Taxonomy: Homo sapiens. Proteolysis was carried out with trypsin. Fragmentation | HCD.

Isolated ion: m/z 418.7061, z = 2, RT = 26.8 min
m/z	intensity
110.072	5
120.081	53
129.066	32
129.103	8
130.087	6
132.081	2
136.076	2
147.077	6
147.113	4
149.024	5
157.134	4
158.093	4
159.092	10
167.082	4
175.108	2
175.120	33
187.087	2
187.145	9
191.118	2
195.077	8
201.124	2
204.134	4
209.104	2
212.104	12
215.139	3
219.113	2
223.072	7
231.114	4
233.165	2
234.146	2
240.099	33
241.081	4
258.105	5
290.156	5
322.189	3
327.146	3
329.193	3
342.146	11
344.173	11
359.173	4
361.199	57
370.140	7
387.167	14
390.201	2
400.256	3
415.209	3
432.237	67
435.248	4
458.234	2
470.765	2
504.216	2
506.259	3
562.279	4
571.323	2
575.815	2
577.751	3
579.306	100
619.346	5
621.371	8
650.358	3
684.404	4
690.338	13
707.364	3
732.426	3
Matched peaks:
mz,ion
120.08,imm F
158.09,y1-NH3
159.09,imm W
175.12,y1
191.12,int. FA-CO
219.11,int. FA
240.10,b2-H2O
241.08,b2-NH3
290.16,y4(2+)
344.17,y2-NH3
361.20,y2
387.17,b3-H2O
415.21,y3-NH3
432.24,y3
562.28,y4-NH3
579.31,y4
690.34,y5-NH3
707.36,y5
Sequences that fit:
- EQFAWR: 99%
Theoretical neutral mass: 835.3977 Da; Explained intensity: 65%; Backbone bonds with an ion: 5 of 5